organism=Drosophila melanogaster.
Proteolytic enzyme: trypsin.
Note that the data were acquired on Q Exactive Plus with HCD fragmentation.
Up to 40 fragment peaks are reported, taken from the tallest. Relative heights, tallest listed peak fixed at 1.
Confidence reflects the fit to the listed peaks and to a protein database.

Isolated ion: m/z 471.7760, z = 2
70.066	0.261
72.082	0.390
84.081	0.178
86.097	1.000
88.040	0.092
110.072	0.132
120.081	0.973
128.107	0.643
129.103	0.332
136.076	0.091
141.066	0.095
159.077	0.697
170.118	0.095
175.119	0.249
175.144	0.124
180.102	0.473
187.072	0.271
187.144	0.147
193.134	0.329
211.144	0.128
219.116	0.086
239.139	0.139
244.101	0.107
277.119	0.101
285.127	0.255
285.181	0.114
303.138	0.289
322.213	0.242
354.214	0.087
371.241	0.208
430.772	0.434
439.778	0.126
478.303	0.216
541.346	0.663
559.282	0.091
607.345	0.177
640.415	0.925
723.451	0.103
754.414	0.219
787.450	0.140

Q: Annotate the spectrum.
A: y1 +R 175.12; y3 +PV 371.24; y5 +GL 541.35; y6 +V 640.42; y7 +M[Oxidation] 787.45; b2 +[Acetyl]-LM[Oxidation] 303.14; y3-NH3 354.21; y7-CH4SO 723.45; b2-CH4SO 239.14; b2-H2O 285.13; a1 128.11; precursor-CH4SO(2+) 439.78; int. LP 211.14; immonium P 70.07; immonium V 72.08; immonium L/I 86.10

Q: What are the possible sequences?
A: [Acetyl]-LM[Oxidation]VGLPVR
Probability: 85%

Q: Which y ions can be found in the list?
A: y1, y3, y5, y6 and y7.

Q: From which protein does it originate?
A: DNA-directed RNA polymerase I subunit RPA1 (RpI1, P91875), residues 1622 to 1629.

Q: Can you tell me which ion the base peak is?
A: The ion immonium L/I gives the peak at m/z 86.097; it corresponds to the immonium ion of leucine or isoleucine.